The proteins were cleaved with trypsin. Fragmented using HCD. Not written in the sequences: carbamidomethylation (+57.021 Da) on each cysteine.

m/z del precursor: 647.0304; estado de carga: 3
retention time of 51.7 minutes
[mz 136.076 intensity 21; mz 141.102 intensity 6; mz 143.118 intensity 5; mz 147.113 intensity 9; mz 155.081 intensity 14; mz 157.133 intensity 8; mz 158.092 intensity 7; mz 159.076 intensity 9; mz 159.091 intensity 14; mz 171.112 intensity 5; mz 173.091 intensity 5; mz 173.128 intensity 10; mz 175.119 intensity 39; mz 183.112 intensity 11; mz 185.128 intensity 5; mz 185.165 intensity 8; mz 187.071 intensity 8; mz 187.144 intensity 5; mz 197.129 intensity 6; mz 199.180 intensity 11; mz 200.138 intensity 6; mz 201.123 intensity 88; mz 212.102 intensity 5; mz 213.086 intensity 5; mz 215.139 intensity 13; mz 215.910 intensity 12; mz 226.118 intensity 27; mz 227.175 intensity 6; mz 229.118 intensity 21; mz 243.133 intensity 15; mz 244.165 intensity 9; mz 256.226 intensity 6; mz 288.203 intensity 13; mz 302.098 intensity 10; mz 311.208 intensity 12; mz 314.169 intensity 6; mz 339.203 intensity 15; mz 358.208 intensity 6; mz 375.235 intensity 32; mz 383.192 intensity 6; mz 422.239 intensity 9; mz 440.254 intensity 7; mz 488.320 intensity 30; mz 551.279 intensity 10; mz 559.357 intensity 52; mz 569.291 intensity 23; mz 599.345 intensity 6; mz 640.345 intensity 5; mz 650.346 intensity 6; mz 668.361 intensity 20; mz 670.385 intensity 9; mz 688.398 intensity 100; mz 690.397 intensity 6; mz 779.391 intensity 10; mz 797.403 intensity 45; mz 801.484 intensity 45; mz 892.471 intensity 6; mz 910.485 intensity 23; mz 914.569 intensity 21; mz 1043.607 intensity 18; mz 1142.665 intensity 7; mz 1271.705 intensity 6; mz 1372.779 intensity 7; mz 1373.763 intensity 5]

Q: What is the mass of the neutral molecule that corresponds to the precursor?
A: Applying (m/z − 1.00728) × 3 yields 1938.069 Da.

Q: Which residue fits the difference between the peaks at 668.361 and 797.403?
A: The residue matching the gap of 129.042 is glutamate (E), residue mass 129.043.

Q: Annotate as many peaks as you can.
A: 155.08 -> int(PG), 157.13 -> int(AL-CO), 158.09 -> y1-NH3, 175.12 -> y1, 185.13 -> int(AL), 187.14 -> int(LT-CO), 197.13 -> int(LT-H2O), 199.18 -> int(LI-CO), 201.12 -> a2, 215.14 -> int(LT), 226.12 -> int(PGA), 227.18 -> int(LI), 229.12 -> b2, 243.13 -> int(EL), 288.20 -> y2, 314.17 -> int(IEA), 339.20 -> int(LPGA), 358.21 -> y3-NH3, 375.24 -> y3, 383.19 -> b4, 488.32 -> y4, 559.36 -> y5, 569.29 -> int(PGALTE), 650.35 -> b7-H2O, 668.36 -> b7, 670.39 -> y6-H2O, 688.40 -> y6, 779.39 -> b8-H2O, 797.40 -> b8, 801.48 -> y7, 914.57 -> y8, 1043.61 -> y9, 1372.78 -> y12

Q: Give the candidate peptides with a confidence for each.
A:
1. DLPGALTEVELIEALSLR | 0.99

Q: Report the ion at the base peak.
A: m/z 688.398 is labelled y6, which refers to the last 6 residues (EALSLR), charge 1+.

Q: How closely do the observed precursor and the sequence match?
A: That is an error of +1.0 ppm, since the calculated m/z is 647.0297.

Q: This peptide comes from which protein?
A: ADP ribosylation factor protein 8B (EmuJ_000569800, A0A068Y538), residues 133 to 150.